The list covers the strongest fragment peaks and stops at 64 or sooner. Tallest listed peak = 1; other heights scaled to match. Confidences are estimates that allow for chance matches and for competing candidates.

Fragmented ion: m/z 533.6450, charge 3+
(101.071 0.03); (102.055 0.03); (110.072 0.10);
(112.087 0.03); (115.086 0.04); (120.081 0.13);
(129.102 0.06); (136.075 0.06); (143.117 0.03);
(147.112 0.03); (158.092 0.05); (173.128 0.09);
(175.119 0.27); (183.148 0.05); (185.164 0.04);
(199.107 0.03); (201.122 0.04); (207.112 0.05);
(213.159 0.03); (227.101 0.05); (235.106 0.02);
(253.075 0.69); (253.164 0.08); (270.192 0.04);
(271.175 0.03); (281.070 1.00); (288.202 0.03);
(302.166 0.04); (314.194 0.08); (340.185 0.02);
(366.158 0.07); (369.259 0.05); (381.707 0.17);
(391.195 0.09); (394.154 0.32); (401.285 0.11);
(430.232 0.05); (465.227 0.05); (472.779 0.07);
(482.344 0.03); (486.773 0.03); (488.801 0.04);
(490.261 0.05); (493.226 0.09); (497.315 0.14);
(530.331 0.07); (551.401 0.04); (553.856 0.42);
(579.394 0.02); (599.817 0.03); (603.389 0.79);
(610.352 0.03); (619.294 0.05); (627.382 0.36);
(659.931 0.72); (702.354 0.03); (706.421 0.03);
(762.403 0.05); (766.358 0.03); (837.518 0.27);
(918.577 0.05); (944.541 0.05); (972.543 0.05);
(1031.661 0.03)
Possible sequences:
  C(+39.99)HLVLRPIPELLR, 75%
Peak annotations: 102.06 (immonium E); 110.07 (immonium H); 112.09 (immonium R-NH3); 158.09 (y1-NH3+); 175.12 (y1+); 185.16 (internal-LV-CO); 199.11 (internal-PE-CO); 213.16 (internal-LV); 227.10 (internal-PE); 253.08 (a2+); 270.19 (y2-H2O+); 271.18 (y2-NH3+); 281.07 (b2+); 288.20 (y2+); 314.19 (y5++); 340.19 (internal-IPE); 366.16 (a3+); 369.26 (internal-VLR); 381.71 (b6++); 394.15 (b3+); 401.29 (y3+); 430.23 (b7++); 465.23 (a4+); 482.34 (internal-LVLR); 486.77 (b8++); 488.80 (y8-NH3++); 493.23 (b4+); 497.32 (y8++); 530.33 (y4+); 553.86 (y9++); 599.82 (b10++); 603.39 (y10++); 610.35 (y5-NH3+); 627.38 (y5+); 659.93 (y11++); 762.40 (b6+); 837.52 (y7+); 972.54 (b8+)

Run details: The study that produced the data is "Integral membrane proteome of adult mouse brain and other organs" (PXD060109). The sample was prepared from Mus musculus. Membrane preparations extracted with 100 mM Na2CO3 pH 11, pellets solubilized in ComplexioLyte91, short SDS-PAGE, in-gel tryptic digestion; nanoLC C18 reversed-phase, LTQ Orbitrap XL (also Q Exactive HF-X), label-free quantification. The sample: genotype: wild type; material: skeletal muscle; extract: integral membrane fraction (carbonate-extracted); time: adult. The proteins underwent trypsin digestion.